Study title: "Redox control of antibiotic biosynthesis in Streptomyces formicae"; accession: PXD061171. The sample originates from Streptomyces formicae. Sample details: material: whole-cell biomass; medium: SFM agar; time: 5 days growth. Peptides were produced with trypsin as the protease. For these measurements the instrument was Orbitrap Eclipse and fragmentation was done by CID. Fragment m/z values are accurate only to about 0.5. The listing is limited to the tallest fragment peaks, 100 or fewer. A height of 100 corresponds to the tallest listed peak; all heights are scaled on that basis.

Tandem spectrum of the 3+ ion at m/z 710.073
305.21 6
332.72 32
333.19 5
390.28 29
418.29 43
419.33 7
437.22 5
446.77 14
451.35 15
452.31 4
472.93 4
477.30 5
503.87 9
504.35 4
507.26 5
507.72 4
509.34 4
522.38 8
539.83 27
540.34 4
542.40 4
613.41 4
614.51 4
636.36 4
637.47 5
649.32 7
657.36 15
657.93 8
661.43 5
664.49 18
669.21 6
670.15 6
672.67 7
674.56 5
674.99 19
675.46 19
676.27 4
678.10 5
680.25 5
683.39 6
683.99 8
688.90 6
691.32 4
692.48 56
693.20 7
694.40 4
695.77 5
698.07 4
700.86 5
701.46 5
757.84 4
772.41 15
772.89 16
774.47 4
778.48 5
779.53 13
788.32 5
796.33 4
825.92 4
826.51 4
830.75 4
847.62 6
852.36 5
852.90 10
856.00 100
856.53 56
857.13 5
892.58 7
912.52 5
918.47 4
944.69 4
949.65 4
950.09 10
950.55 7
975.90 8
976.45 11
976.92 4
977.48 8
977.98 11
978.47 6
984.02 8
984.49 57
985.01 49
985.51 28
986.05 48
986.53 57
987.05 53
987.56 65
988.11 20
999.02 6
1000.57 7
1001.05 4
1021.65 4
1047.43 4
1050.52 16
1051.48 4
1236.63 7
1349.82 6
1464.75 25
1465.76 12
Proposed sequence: (tmtpro)-IPVC(cam)VAYEIDGK(tmtpro)R
Assignment confidence: 99%
Formula: C83[13C]14H160N20[15N]4O26S
Source protein: Adenylosuccinate synthetase (purA, A0A291QCP7)
Protein positions: 340-352
Organism: Streptomyces formicae
Residues the ladder does not order: P2-V3, V5-A6, G11-K12
Annotated peaks: 664.49 y3, 332.72 y3++, 779.53 y4, 892.58 y5, 1021.65 y6, 678.10 y9++, 757.84 y10++, 856.00 y12++, 418.29 b1, 614.51 b3, 774.47 b4, 944.69 b6, 1236.63 b8, 1349.82 b9, 675.46 b9++, 1464.75 b10, 977.98 b12++, 390.28 a1 or y4++, 419.33 b1 iso1, 1465.76 b10 iso1